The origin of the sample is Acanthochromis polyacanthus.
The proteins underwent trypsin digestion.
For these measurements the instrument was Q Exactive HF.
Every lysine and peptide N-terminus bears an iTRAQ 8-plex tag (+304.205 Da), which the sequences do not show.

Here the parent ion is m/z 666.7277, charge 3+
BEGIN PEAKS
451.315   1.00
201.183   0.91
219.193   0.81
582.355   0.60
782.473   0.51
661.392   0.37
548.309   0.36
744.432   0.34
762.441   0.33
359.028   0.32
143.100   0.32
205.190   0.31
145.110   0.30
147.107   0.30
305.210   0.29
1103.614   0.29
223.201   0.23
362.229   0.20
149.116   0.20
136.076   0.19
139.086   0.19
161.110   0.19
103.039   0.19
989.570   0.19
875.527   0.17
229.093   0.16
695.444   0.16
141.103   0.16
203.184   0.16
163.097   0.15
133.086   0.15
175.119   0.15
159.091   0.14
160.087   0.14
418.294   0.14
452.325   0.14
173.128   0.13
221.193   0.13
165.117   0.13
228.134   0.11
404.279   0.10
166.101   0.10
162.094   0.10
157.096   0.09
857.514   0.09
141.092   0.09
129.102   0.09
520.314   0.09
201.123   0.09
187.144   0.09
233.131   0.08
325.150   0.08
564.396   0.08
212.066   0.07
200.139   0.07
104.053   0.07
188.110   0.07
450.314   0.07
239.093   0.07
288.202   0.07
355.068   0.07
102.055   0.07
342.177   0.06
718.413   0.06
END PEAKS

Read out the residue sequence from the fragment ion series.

From precursor m/z 666.7277 and charge 3+, the neutral mass comes to 1997.161 Da.

Reading from the C-terminal end, the y series starts at water plus a proton (19.018):
y1 451.315: +432.297 = K(+304.21)
y2 582.355: +131.040 = M
y3 695.444: +113.089 = L/I
y4 782.473: +87.029 = S
Delta (MH+ - last y): 1215.70 = an open gap

Starting from a proton (1.007), the b series reads from the N-terminus:
b1 362.229: +361.222 = G with the terminal +304.21
b2 548.309: +186.080 = W
b3 661.392: +113.083 = L/I
b4 762.441: +101.049 = T
b5 875.527: +113.086 = L/I
b6 989.570: +114.043 = N
b7 1103.614: +114.044 = N

b 1103.614 plus y 782.473 differs from the neutral mass plus two protons by 113.09 = L/I

Peptide matched to the spectrum: GWLTINNISIMK, computed mass 1997.159 Da. The ladders do not distinguish L from I.

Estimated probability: 99%
Fragment assignments: 104.053 is Imm-M, 159.091 is Imm-W, 305.210 is whole tag, 342.177 is INN internal, 362.229 is b(1), 451.315 is y(1), 520.314 is a(2), 548.309 is b(2), 582.355 is y(2), 661.392 is b(3), 695.444 is y(3), 744.432 is b(4)-H2O, 762.441 is b(4), 782.473 is y(4), 857.514 is b(5)-H2O, 875.527 is b(5), 989.570 is b(6), 1103.614 is b(7)